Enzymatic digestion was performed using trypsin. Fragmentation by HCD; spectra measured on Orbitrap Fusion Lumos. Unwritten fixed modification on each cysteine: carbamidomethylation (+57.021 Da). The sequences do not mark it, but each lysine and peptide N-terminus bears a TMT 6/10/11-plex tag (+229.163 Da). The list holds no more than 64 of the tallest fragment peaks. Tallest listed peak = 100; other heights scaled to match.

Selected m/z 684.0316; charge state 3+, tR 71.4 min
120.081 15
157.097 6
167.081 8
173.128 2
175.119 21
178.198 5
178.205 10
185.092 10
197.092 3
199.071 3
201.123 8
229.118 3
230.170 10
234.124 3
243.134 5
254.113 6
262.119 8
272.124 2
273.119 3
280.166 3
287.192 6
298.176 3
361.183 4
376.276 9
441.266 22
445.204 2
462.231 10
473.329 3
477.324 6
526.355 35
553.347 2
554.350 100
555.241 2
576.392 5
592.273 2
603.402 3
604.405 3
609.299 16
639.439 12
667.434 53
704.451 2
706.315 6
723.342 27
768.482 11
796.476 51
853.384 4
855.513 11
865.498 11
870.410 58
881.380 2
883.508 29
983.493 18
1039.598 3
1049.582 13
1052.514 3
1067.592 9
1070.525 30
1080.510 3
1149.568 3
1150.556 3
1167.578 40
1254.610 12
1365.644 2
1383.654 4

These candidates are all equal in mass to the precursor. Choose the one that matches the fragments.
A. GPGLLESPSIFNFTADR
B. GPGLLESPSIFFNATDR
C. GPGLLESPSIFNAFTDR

Select A (GPGLLESPSIFNFTADR). Count of matched b and y ions: 18 for A, 16 for B and 16 for C.

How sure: confident, 99%
Explained peaks: imm F at 120.081 | int SP-28 at 157.097 | int SP-18 at 167.081 | int SI-28 at 173.128 | y1 at 175.119 | int SP at 185.092 | int SI at 201.123 | whole tag at 230.170 | int FN-28 at 234.124 | int LE at 243.134 | int SPS-18 at 254.113 | int FN at 262.119 | int SPS at 272.124 | y2-17 at 273.119 | int PSI-18 at 280.166 | b1 at 287.192 | int PSI at 298.176 | y3 at 361.183 | b3 at 441.266 | y4-17 at 445.204 | y4 at 462.231 | a4 at 526.355 | b4 at 554.350 | y5-17 at 592.273 | y5 at 609.299 | a5 at 639.439 | b5 at 667.434 | y6-17 at 706.315 | y6 at 723.342 | a6 at 768.482 | b6 at 796.476 | y7-17 at 853.384 | a7 at 855.513 | b7-18 at 865.498 | y7 at 870.410 | b7 at 883.508 | y8 at 983.493 | a9 at 1039.598 | b9-18 at 1049.582 | y9-18 at 1052.514 | b9 at 1067.592 | y9 at 1070.525 | y10-18 at 1149.568 | y10-17 at 1150.556 | y10 at 1167.578 | y11 at 1254.610 | y12-18 at 1365.644 | y12 at 1383.654